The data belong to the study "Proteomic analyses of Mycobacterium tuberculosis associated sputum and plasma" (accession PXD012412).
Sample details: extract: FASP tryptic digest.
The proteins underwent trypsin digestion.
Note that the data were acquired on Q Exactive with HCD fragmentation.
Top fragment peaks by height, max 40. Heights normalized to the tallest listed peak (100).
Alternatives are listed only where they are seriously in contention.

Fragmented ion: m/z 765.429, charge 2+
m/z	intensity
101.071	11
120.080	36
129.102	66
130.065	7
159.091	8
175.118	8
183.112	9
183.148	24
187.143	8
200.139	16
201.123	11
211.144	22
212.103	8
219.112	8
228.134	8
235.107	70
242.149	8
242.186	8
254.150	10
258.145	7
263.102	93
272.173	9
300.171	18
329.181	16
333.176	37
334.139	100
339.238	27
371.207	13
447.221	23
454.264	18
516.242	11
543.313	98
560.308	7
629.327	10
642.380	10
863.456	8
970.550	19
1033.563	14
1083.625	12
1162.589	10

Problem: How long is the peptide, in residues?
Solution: A total of 14 residues.

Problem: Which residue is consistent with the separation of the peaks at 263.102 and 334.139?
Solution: gap=71.037; residue=alanine (A); residue mass=71.037

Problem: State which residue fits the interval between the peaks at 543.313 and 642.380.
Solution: The residue mass of valine (V) is 99.068, which matches the gap of 99.067.

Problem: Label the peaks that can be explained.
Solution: 101.07 [immonium Q], 120.08 [immonium F], 183.11 [LS-18 internal], 183.15 [PL-28 internal], 200.14 [QV-28 internal], 201.12 [LS internal], 211.14 [PL internal], 219.11 [FA internal], 228.13 [QV internal], 235.11 [a2], 242.15 [LQ internal], 242.19 [LK internal], 263.10 [b2], 329.18 [SLQ internal], 333.18 [y3], 334.14 [b3], 339.24 [PLK internal], 447.22 [b4], 454.26 [PLKD internal], 543.31 [y5], 560.31 [b5], 629.33 [b6-18], 642.38 [y6], 970.55 [y9]

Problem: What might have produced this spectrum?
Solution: DFALLSLQVPLKDA [99%]